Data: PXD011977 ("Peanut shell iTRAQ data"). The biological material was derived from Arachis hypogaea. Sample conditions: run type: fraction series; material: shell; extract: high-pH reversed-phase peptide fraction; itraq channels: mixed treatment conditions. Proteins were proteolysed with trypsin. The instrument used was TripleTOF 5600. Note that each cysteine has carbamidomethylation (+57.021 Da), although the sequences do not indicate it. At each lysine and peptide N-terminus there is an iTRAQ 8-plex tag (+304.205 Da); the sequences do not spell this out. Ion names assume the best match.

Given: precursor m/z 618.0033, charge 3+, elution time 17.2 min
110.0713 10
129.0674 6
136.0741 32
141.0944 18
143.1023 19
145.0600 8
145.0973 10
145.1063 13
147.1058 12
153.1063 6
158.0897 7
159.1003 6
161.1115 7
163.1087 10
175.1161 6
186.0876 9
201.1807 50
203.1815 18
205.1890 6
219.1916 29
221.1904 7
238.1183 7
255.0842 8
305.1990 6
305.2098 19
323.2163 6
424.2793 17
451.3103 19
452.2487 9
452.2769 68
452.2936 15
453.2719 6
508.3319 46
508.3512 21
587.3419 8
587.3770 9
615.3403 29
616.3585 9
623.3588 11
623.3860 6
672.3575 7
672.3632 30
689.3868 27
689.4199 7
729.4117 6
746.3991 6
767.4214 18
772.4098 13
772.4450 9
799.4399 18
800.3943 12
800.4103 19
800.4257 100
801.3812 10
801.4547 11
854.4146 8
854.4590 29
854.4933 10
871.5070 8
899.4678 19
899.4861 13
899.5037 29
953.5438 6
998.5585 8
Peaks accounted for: [(451.3103, "y1 +K"), (508.3319, "y2 +G"), (623.3588, "y3 +D"), (767.4214, "y5 +GS"), (854.4590, "y6 +S"), (452.2769, "b1 +F"), (615.3403, "b2 +Y"), (672.3632, "b3 +G"), (800.4257, "b4 +Q"), (899.4861, "b5 +V"), (998.5585, "b6 +V"), (424.2793, "a1"), (587.3419, "a2"), (145.0600, "int SG"), (158.0897, "int GQ-CO"), (186.0876, "int GQ"), (136.0741, "immonium Y"), (305.2098, "whole tag")]
Top hit: FYGQVVSGSDGK
Certainty: 0.99
Theoretical neutral mass: 1850.9988 Da | Share of listed intensity explained: 46% | Protein: Alpha-1,4 glucan phosphorylase (Ahy_A10g047551, A0A445B2U3) | Protein positions: 281-292 | Precursor neutral mass: 1850.988 Da | Residues the ladder does not order: G8-S9